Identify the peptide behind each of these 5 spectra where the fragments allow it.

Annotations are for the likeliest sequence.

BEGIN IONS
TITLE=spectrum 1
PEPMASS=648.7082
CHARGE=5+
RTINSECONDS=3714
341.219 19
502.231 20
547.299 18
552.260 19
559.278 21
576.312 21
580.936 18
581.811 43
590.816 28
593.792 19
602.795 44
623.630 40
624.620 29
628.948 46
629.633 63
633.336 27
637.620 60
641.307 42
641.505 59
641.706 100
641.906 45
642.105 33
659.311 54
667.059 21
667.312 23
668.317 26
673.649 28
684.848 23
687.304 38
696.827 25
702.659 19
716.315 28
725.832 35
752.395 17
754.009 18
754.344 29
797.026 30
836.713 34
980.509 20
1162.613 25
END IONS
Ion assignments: y5 (576.31); y6 (633.34); y16+++ (580.94); y17+++ (624.62); y19+++ (687.30); y20+++ (716.32); y21+++ (754.01); y22+++ (797.03); b3 (341.22); b7 (752.40); b9 (980.51); b11-H2O (1162.61); y21+++ iso1 (754.34)
Interpretation: LNIPADQVELSMGMSADFQHAVEVGSTNVR and an aluminium ion in place of three protons (+23.958 Da), position not fixed by the fragments
Estimated probability: 40%

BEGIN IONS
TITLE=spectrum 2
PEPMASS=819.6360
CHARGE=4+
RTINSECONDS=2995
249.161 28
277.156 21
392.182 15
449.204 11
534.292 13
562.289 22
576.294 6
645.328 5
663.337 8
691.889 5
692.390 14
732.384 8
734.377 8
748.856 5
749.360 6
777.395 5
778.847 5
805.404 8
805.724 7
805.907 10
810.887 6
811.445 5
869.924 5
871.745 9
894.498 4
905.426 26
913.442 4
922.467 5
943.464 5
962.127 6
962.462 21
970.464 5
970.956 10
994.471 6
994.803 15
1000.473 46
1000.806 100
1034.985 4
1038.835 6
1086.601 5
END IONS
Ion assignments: y7 (894.50); y12++ (748.86); y13++ (805.40); y14++ (869.92); y15++ (913.44); y16++ (970.46); y17++ (1034.99); y22+++ (871.75); y23+++ (905.43); y25+++ (962.13); y26+++ (1000.47); b2 (277.16); b3 (392.18); b4 (449.20); b5 (562.29); b6 (663.34); b7 (734.38); b6-H2O (645.33); a2 (249.16); a5 (534.29); y12++ iso1 (749.36); y13++ iso1 (805.91); y26+++ iso1 (1000.81)
Interpretation: YLDGLTAERTSQ(deam)NSELNNMQDLVEDYKK
Estimated probability: 40%
Alternative assignments: YLDGLTAERTSQN(deam)SELNNMQDLVEDYKK, probability 40%
Protein: Keratin, type II cytoskeletal 2 epidermal (KRT2, P35908); Residues: 239-266; Taxon: Homo sapiens

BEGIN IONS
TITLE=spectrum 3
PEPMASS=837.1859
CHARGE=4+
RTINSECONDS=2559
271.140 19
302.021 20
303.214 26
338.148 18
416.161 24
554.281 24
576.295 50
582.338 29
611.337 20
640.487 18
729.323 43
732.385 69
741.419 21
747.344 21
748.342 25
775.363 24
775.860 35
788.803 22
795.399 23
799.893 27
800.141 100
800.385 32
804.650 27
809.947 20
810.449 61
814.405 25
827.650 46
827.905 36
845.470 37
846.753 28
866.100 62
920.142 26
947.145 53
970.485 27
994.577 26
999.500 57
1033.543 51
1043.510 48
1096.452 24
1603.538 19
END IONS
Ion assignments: y5 (582.34); y7 (810.45); y9 (994.58); y15++ (809.95); y26+++ (920.14); y29+++ (1033.54)
Interpretation: VM(ox)VQINTSGEESKHGLPPSETIAIVEHINAK isolated at M+1
Estimated probability: 55%

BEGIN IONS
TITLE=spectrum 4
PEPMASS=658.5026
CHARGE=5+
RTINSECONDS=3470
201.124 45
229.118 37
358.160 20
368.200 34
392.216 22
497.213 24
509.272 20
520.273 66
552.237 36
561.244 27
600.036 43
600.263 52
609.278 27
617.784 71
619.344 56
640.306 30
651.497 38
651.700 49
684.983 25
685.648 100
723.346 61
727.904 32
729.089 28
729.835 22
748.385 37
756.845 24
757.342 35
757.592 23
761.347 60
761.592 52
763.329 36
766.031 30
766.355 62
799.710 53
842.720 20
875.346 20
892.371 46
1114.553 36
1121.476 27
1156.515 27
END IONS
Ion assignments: y4 (392.22); y5 (520.27); y6 (619.34); y7 (748.39); y17+++ (609.28); y19+++ (685.65); y20+++ (723.35); y21+++ (766.03); y22+++ (799.71); y23+++ (842.72); b2 (229.12); b3 (358.16); b5 (600.26); b6 (763.33); b7 (892.37); b9 (1121.48); b7-NH3 (875.35); a2 (201.12)
Interpretation: DIENQYETQITQIEHEVSSSGQEVQSSAK + an aluminium ion in place of three protons (+23.958 Da) (site open)
Estimated probability: 40%

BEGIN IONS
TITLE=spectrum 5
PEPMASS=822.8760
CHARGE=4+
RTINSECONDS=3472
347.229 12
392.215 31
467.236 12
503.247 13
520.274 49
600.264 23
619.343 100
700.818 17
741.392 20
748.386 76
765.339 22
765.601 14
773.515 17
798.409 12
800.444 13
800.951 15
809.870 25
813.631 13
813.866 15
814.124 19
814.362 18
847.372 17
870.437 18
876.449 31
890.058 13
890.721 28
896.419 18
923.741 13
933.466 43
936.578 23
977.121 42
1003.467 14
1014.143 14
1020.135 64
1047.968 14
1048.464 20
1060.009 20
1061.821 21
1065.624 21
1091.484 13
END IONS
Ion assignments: y4 (392.22); y5 (520.27); y6 (619.34); y7 (748.39); y8 (876.45); y9 (933.47); y9++ (467.24); b5 (600.26); b17++ (1047.97); b18++ (1091.48); y5-NH3 (503.25); y10-NH3 (1003.47); b17++ iso1 (1048.46)
Interpretation: DIENQYETQITQIEHEVSSSGQEVQSSAK and an aluminium ion in place of three protons (+23.958 Da), position not fixed by the fragments
Estimated probability: 40%

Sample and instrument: Material from Homo sapiens was analysed. Purified PLPBP cross-linked with DSSO (1:50 or 1:100), dimer and monomer forms separated, reduced, alkylated and digested; analysed on Orbitrap Fusion with EThcD or MS2-MS3 acquisition. Digest: trypsin. These are CID spectra acquired on Orbitrap Fusion ETD.